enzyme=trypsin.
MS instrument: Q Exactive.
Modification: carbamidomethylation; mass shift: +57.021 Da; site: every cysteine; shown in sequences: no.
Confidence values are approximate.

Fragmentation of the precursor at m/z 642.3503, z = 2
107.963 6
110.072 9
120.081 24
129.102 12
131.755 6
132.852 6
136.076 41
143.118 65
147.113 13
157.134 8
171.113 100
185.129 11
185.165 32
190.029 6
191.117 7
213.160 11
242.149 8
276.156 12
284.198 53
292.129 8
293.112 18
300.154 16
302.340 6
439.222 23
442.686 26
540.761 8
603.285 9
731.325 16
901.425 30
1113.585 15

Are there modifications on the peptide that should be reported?
No, there is none to report.

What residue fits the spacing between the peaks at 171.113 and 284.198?
It works out to 113.085, which fits leucine or isoleucine (L/I) (residue mass 113.084).

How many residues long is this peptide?
Residue count: 11.

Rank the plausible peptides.
AVLVAVEYYEK, probability 0.99

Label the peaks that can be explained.
- 147.113: y1 +K
- 276.156: y2 +E
- 439.222: y3 +Y
- 731.325: y5 +EY
- 901.425: y7 +AV
- 1113.585: y9 +LV
- 171.113: b2 +AV
- 284.198: b3 +L
- 129.102: y1-H2O
- 143.118: a2
- 185.165: internal VL-CO
- 213.160: internal VL
- 293.112: internal EY
- 300.154: internal AVE
- 136.076: Imm-Y

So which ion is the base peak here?
m/z 171.113 is b2: the first 2 residues (AV), charge 1+.

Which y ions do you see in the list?
y1, y2, y3, y5, y7 and y9.